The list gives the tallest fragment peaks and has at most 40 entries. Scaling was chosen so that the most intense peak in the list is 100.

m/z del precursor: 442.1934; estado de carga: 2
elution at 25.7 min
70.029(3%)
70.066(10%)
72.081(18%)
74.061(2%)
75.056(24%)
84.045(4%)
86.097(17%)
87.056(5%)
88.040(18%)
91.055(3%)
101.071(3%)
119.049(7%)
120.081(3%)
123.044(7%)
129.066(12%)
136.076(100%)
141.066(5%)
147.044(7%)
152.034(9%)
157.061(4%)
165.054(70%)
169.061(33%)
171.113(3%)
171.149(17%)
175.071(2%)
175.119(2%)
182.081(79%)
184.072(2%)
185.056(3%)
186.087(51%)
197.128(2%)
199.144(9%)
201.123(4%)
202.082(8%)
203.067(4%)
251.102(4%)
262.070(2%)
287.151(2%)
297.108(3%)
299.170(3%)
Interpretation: GQLSNSDY
Reliability: 90%
Runners-up: none found
Chemical formula: C36H54N10O16; Precursor error: +0.4 ppm; Bonds covered: 4 of 7; Measured neutral mass: 882.372 Da
Fragment assignments:
immonium Q-NH3	84.045
immonium L/I	86.097
immonium N	87.056
immonium D	88.040
immonium Q	101.071
immonium Y	136.076
b2-NH3	169.061
SD-CO internal	175.071
y1	182.081
SN-H2O internal	184.072
SD-H2O internal	185.056
b2	186.087
LS internal	201.123
SN internal	202.082
SD internal	203.067
y2	297.108
b3	299.170

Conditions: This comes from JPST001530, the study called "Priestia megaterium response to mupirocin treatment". The sample was sourced from Priestia megaterium NBRC 15308 = ATCC 14581. Sample details: strain: NBRC 15308 (ATCC 14581). The proteins were cleaved with trypsin. The measurements were made on Q Exactive.